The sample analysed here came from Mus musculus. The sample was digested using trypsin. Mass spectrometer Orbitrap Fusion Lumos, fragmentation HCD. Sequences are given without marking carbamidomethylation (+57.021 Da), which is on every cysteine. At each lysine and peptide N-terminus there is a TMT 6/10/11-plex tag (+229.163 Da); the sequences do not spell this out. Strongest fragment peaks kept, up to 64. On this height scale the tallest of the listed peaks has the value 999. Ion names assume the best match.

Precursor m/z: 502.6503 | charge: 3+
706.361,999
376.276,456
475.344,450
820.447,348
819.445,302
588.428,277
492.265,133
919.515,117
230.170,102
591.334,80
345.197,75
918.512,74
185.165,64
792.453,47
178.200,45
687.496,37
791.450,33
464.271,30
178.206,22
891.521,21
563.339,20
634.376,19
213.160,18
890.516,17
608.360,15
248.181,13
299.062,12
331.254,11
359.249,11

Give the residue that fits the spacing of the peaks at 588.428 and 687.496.
The match is valine (V): gap 99.068, residue mass 99.068.

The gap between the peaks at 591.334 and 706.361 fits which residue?
The peaks are 115.027 apart, matching aspartate (D) with residue mass 115.027.

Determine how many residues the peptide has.
Residue count: 9.

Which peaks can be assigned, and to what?
int(LV-CO) = 185.165, int(LV) = 213.160, cleaved tag = 230.170, b1 = 345.197, y1-NH3 = 359.249, y1 = 376.276, a2 = 464.271, y2 = 475.344, b2 = 492.265, a3 = 563.339, y3 = 588.428, b3 = 591.334, y4 = 687.496, b4 = 706.361, a5 = 791.450, b5 = 819.445, a6 = 890.516, b6 = 918.512

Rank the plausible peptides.
DFVDLVLVK
Probability correct: 99%

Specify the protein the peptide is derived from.
StAR-related lipid transfer protein 5 (Stard5, Q9EPQ7), residues 115 to 123.

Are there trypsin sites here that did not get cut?
Zero missed sites.